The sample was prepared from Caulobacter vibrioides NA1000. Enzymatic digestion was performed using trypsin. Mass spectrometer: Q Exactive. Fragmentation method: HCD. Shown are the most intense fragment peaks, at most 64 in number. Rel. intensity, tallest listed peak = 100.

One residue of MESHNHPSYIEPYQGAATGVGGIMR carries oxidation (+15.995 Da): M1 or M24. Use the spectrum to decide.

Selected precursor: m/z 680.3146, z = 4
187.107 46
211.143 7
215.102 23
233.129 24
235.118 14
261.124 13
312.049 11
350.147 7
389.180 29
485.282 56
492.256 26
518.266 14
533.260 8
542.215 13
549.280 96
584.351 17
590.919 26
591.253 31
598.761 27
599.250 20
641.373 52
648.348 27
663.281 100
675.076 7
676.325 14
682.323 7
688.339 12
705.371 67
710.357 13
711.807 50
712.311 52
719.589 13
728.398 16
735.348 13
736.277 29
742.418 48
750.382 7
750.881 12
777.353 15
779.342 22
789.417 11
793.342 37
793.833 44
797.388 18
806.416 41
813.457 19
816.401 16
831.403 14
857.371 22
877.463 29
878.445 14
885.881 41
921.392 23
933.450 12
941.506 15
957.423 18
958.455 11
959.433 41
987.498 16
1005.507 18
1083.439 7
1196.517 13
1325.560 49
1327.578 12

Checked against y5 at 549.280, b11^2 at 663.281 and y7 at 705.371: M24 fits, no fit for M1. The modification lies on M24, hence MESHNHPSYIEPYQGAATGVGGIM[Oxidation]R.

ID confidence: 99%
Annotated peaks:
233.129: internal PY-28
235.118: internal HP
261.124: internal PY
389.180: internal PYQ
485.282: y5-64
492.256: y4
542.215: b9^2
549.280: y5
584.351: y6-64
590.919: b15^3
591.253: b15^3 iso1
598.761: b10^2
641.373: y7-64
648.348: y6
663.281: b11^2
688.339: y7-17
705.371: y7
711.807: b12^2
712.311: b12^2 iso1
736.277: b6
742.418: y8-64
793.342: b13^2
806.416: y8
813.457: y9-64
857.371: b14^2
877.463: y9
885.881: b15^2
921.392: b16^2
987.498: y11-18
1005.507: y11
1083.439: b9
1196.517: b10
1325.560: b11